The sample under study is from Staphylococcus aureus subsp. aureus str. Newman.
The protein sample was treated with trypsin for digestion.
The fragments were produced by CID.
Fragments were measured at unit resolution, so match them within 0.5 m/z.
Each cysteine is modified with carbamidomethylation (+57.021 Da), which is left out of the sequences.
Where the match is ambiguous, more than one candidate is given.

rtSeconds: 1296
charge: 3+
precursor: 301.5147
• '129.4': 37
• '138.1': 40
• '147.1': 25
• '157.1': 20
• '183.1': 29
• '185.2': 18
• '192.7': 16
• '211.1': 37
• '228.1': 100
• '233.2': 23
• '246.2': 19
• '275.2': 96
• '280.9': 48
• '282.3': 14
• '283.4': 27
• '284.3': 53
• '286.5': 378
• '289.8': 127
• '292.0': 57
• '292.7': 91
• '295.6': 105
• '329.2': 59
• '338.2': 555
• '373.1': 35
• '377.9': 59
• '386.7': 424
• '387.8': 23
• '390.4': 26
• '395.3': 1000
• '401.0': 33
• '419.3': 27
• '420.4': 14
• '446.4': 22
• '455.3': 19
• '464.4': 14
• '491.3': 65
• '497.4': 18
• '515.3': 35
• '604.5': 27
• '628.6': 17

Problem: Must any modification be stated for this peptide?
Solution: None to report.

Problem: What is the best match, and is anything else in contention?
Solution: LNALTDKK
ID confidence: confident

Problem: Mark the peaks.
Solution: 147.1 is y1 | 211.1 is b2-NH3 | 228.1 is b2 | 275.2 is y2 | 295.6 is p-H2O^3 | 338.2 is y6^2 | 390.4 is y3 | 395.3 is y7^2 | 491.3 is y4 | 604.5 is y5

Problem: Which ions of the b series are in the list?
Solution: b2.

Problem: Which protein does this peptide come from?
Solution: Small ribosomal subunit protein uS3 (rpsC, A6QJ86), residues 90 to 97.